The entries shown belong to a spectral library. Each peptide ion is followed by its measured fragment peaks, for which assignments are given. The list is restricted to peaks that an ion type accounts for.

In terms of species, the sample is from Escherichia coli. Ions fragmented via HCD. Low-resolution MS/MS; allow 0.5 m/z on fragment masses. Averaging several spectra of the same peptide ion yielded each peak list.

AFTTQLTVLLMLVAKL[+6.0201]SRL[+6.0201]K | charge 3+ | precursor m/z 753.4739
[
219.08: 39% <b2>
320.14: 13% <b3>
403.25: 14% <b4-18>
509.48: 14% <y4>
642.45: 14% <y11^2+>
699.01: 27% <y12^2+>
747.80: 15% <prec-18^3+>
748.76: 19% <y13^2+>
756.53: 19% <y6>
799.30: 90% <y14^2+>
827.57: 35% <y7>
828.56: 14% <y7 13C>
855.81: 79% <y15^2+>
919.81: 66% <y16^2+>
926.68: 40% <y8>
927.67: 15% <y8 13C>
970.31: 48% <y17^2+>
1020.87: 100% <y18^2+>
1039.81: 31% <y9>
1040.78: 18% <y9 13C>
1170.80: 49% <y10>
1171.85: 15% <y10 13C>
1283.86: 30% <y11>
1284.90: 12% <y11 13C>
1396.98: 27% <y12>
1398.03: 13% <y12 13C>
1495.95: 15% <y13>
]
Reliability: 0.99